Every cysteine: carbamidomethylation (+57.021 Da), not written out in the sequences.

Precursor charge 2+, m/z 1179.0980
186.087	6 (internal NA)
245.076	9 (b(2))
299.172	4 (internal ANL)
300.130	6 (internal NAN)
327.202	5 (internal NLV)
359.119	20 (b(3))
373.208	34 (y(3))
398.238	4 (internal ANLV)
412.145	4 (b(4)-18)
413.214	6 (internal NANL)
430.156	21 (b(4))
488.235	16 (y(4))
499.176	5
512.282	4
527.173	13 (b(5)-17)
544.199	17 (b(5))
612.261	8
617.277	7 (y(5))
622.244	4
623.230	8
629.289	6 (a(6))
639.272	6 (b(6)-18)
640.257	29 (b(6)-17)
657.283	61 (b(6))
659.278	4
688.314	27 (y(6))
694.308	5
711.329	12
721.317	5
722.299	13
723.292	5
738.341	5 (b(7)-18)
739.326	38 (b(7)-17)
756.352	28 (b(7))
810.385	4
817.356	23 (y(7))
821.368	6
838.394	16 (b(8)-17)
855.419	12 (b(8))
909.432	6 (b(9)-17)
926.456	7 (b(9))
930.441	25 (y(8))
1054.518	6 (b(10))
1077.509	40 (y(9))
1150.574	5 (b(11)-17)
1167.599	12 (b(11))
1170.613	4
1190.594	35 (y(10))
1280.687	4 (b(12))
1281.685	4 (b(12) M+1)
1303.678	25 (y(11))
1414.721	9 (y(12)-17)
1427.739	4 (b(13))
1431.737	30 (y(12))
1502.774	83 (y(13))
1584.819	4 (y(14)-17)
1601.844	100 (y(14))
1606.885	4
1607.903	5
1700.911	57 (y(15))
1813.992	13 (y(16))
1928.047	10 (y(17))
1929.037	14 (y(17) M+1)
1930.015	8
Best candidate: DENANLVVAQLLFLEAEDPEK (99%)
Precursor error: +0.7 ppm; Intensity explained: 90%; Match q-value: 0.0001; Protein match: ATP-dependent Clp protease proteolytic subunit 1 (clpP1, P54416); Residues: 36-56; Protein's organism: Synechocystis sp.; Neutral mass: 2356.181 Da

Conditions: Sampled organism(s): Synechocystis sp. PCC 6803 substr. GT-S. The study aims to model the structure of the cyanobacterial phycobilisome core and its coupling to the photosystems. Isolated phycobilisome core preparations were cross-linked with an isotope-coded cross-linker, and the cross-links were identified by mass spectrometry. The cross-link restraints were combined with homology modeling. Enzymatic digestion was performed using trypsin. Instrument for these spectra: Q Exactive HF.